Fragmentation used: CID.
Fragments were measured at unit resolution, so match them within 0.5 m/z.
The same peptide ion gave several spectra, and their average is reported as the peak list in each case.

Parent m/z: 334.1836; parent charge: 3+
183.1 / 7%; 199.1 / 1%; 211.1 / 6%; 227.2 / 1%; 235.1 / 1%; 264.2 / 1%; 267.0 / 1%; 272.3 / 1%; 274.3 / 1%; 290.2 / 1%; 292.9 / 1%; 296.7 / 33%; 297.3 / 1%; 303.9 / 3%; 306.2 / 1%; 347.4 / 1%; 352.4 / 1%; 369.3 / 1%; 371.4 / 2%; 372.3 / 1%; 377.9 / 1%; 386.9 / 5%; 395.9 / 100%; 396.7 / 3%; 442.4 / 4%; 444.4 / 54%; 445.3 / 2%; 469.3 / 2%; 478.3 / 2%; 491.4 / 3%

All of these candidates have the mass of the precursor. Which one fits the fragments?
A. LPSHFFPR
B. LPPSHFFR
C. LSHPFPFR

Result: B, LPPSHFFR. How many b and y ions does each candidate match? 5 for A, 8 for B and 1 for C.

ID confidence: 0.99
Annotated peaks:
183.1 a2
211.1 b2
296.7 y7+++
303.9 y4++
395.9 y6++
444.4 y7++
469.3 y3